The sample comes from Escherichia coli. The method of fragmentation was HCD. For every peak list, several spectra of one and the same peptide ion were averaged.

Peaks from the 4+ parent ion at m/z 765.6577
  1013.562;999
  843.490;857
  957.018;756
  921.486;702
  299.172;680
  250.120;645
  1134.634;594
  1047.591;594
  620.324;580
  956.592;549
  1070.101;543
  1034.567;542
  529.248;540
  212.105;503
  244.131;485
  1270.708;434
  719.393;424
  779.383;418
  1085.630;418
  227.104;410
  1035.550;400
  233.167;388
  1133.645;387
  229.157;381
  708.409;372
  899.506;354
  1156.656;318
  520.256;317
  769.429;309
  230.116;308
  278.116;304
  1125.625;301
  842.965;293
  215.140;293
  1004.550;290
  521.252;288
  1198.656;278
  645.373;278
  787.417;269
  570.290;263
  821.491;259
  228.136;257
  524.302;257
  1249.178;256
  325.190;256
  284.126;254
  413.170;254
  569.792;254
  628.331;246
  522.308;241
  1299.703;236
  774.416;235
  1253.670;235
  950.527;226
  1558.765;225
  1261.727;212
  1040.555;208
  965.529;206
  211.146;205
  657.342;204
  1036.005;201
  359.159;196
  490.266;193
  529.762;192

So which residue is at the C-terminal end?
That is lysine (K).

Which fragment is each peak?
y5	645.373
y6 +E	774.416
y7 +F	921.486
y8 +I	1034.567
y9 +V	1133.645
y10 +K	1261.727
y12^2 +FE	769.429
y13^2 +F	842.965
y14^2 +L	899.506
y15^2 +D	957.018
y19^2	1198.656
y20^2 +T	1249.178
y21^2 +T	1299.703
b3 +ALN	299.172
y2-NH3	244.131
y3-NH3	359.159
y18-NH3^2	1125.625

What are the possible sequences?
ALNYTTEQILDLFFEKVIFEIRDNK (confidence 99%)

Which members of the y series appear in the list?
y5, y6, y7, y8, y9, y10, y12, y13, y14, y15, y19, y20 and y21.

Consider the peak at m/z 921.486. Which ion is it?
Ion: y7. m/z: 921.486. Corresponds to the last 7 residues (FEIRDNK), charge 1+.

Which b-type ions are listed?
b3.

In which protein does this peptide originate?
DNA-directed RNA polymerase subunit beta (rpoB, P0A8V2), residues 212 to 236.